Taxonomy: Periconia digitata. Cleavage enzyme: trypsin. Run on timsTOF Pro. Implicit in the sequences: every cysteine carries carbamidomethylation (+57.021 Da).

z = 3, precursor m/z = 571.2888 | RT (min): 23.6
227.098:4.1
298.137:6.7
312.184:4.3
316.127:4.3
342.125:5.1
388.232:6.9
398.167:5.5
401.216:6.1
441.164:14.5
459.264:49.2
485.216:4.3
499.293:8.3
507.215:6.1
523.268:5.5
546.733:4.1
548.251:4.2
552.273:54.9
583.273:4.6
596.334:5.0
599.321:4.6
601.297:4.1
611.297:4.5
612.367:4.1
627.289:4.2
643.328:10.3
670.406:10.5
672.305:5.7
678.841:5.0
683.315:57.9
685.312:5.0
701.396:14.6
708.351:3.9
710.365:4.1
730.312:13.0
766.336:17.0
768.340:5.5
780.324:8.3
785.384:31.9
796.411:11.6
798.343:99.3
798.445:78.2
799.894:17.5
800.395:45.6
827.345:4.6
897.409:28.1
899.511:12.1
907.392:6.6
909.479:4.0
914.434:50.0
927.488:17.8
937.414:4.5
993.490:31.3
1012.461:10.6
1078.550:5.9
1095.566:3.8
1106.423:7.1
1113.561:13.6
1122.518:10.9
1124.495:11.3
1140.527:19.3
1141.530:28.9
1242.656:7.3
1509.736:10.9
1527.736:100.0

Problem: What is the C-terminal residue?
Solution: Arginine, symbol R.

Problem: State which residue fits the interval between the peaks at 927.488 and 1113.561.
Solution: The difference is 186.073, which corresponds to tryptophan (W), residue mass 186.079.

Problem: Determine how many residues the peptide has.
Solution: A total of 16 residues.

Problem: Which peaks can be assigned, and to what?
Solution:
m/z 316.127: WE internal
m/z 388.232: y4
m/z 459.264: y5
m/z 599.321: b6
m/z 678.841: y12++
m/z 701.396: y7
m/z 785.384: b7
m/z 798.445: y8
m/z 799.894: y15++
m/z 897.409: b8-NH3
m/z 909.479: y9-H2O
m/z 914.434: b8
m/z 927.488: y9
m/z 993.490: b9-H2O
m/z 1095.566: y10-H2O
m/z 1113.561: y10
m/z 1122.518: b10-H2O
m/z 1140.527: b10
m/z 1509.736: y14-H2O
m/z 1527.736: y14

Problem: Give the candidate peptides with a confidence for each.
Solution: LANGDKWEPEIAAAAR
Chance of being right: 0.99

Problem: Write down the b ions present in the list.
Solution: b6, b7, b8 and b10.

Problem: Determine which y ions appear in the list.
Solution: y4, y5, y7, y8, y9, y10, y12, y14 and y15.

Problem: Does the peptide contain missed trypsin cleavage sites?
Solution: 1; cleavage was missed after K6.